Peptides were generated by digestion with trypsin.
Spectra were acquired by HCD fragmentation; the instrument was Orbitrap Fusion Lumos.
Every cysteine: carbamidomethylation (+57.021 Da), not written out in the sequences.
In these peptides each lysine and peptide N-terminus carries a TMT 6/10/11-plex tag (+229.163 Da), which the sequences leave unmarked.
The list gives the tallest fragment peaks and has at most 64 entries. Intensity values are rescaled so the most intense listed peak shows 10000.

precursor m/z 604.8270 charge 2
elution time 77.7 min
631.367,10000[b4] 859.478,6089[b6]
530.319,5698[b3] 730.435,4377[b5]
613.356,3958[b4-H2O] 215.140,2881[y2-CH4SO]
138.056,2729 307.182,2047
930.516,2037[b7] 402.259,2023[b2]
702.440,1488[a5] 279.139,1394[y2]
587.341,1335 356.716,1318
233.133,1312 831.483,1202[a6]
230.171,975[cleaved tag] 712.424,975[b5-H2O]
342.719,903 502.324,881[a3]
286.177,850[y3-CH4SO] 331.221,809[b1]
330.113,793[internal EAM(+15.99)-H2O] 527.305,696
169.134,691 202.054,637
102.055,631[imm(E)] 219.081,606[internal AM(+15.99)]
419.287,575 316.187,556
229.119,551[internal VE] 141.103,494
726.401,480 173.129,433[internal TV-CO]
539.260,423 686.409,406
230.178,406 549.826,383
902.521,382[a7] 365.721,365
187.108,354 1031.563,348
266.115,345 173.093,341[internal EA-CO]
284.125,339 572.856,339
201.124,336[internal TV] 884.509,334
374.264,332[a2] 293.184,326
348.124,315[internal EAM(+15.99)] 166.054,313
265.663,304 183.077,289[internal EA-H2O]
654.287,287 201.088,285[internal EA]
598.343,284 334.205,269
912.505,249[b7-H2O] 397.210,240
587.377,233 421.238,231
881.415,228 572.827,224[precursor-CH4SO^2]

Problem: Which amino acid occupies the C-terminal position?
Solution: L/I, leucine or isoleucine.

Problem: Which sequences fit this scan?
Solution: TAQTVEAM(+15.99)I (0.99)

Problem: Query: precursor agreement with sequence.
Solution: A theoretical m/z of 604.8233 puts the error at +6.0 ppm.